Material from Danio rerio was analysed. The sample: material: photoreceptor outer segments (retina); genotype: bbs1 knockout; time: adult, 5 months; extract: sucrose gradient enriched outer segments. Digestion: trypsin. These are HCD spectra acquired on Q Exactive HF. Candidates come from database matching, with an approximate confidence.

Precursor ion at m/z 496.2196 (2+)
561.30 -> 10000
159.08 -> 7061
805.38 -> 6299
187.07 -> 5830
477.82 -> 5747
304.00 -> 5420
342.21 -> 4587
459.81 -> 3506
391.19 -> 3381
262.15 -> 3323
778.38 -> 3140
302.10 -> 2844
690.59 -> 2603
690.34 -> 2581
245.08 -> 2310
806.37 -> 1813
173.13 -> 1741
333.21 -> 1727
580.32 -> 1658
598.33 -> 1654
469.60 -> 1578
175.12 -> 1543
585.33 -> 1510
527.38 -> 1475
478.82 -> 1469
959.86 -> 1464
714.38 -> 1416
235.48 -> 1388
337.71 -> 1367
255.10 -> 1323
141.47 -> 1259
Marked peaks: [(159.08, "a2"), (175.12, "y1"), (187.07, "b2"), (245.08, "DE internal"), (262.15, "y2"), (302.10, "b3"), (391.19, "y3"), (561.30, "y5"), (690.34, "y6"), (805.38, "y7")]
Proposed sequence: DADEGLESR
Posterior probability: 99%
PTMs: none
Precursor error: -0.8 ppm
Share of listed intensity explained: 49%
Bond coverage: 6 of 8
Protein: Calmegin (clgn, Q08BY9)
Location: 607-615